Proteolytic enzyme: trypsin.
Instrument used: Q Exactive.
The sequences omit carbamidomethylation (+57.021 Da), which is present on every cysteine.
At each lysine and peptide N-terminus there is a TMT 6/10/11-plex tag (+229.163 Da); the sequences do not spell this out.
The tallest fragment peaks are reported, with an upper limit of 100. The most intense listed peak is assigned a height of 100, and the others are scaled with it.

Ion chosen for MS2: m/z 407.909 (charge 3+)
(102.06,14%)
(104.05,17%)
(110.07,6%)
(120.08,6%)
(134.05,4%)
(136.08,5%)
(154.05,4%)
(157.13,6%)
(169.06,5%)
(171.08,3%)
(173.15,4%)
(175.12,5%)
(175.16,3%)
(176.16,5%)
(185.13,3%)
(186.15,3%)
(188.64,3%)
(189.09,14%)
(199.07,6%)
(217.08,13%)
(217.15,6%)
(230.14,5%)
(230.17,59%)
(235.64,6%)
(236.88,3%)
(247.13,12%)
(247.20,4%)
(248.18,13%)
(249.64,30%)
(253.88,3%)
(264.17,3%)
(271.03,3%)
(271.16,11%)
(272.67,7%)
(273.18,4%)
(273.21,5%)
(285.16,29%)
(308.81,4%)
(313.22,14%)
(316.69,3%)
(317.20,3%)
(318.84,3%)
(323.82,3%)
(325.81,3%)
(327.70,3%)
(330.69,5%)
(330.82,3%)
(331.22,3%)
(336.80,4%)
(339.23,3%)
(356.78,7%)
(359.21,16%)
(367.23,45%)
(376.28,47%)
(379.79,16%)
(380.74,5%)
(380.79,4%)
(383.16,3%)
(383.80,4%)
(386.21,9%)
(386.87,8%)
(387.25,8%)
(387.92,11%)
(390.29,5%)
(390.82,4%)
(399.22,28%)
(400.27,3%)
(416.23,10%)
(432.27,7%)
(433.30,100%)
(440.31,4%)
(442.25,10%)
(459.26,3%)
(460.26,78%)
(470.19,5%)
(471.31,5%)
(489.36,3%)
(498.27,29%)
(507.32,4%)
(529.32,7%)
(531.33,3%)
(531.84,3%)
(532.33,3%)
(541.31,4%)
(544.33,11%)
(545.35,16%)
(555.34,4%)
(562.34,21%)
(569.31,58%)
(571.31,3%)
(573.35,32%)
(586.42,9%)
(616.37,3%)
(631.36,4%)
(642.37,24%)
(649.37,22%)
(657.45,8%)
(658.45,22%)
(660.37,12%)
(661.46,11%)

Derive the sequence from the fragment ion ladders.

For the precursor at m/z 407.909 in charge state 3+, the neutral mass is 1220.705 Da.

Here is the y series, read from the C-terminus and starting from water plus a proton (19.018):
y1 376.28: +357.26 = K(+229.16)
y2 433.30: +57.02 = G
y3 562.34: +129.04 = E
y4 649.37: +87.03 = S
Interval from the last y ion to the full peptide (MH+): 572.34 = a gap, not read here

With a proton (1.007) as the starting point, the b ladder from the N-terminus reads:
b1 359.21: +358.20 = E with the terminal +229.16
b2 460.26: +101.05 = T
b3 573.35: +113.09 = L/I

The peptide comes out as ETISEGK, calculated mass 1220.702 Da. Caveat: nothing in these steps tells L from I.

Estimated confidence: 99%
Annotation: 102.06 Imm-E; 188.64 y1 2+; 217.15 y2 2+; 230.17 intact tag; 272.67 y3-H2O 2+; 331.22 a1; 359.21 b1; 376.28 y1; 432.27 a2; 433.30 y2; 442.25 b2-H2O; 460.26 b2; 544.33 y3-H2O; 545.35 a3; 555.34 b3-H2O; 562.34 y3; 573.35 b3; 631.36 y4-H2O; 642.37 b4-H2O; 649.37 y4